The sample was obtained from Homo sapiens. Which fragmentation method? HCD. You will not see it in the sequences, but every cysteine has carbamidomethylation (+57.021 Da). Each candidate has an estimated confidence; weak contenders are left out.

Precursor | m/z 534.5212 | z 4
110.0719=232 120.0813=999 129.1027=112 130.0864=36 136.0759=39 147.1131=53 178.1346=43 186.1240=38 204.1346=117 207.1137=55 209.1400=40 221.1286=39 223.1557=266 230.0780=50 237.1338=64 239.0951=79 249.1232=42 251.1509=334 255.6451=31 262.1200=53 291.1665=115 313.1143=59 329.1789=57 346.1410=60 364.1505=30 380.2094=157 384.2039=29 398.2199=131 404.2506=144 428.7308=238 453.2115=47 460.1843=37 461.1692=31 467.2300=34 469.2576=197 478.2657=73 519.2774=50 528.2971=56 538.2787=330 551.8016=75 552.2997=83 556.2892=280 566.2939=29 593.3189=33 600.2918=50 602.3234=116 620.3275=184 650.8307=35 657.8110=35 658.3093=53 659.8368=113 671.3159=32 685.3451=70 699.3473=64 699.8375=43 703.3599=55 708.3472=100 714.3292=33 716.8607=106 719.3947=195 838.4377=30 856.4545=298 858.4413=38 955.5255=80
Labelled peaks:
147.1131  y1
204.1346  y2
291.1665  y3
404.2506  y4
519.2774  y5
620.3275  y6
719.3947  y7
856.4545  y8
428.7308  y8++
955.5255  y9
478.2657  y9++
551.8016  y10++
602.3234  y11++
659.8368  y12++
716.8607  y13++
251.1509  b2
398.2199  b3
469.2576  b4
556.2892  b5
703.3599  b6
129.1027  y1-H2O
130.0864  y1-NH3
186.1240  y2-H2O
838.4377  y8-H2O
593.3189  y11-H2O++
650.8307  y12-H2O++
708.3472  y13-NH3++
380.2094  b3-H2O
538.2787  b5-H2O
685.3451  b6-H2O
699.8375  b12-H2O++
223.1557  a2
528.2971  a5
209.1400  internal VH-CO
221.1286  internal TF-CO
230.0780  internal ND
237.1338  internal VH
249.1232  internal TF
262.1200  internal FN
346.1410  internal DTF-H2O
364.1505  internal DTF
384.2039  internal FVH
453.2115  internal FASF
110.0719  imm. H
120.0813  imm. F
552.2997  y10++ isotope
Potential peptides:
1. HIFASFNDTFVHVTDLSGK	99%
PTMs: none
Cleavages seen: 17 of 18
Protein: Small ribosomal subunit protein uS11 (RPS14, P62263)
Location: 32-50
Residues whose order the peaks leave open: H1-I2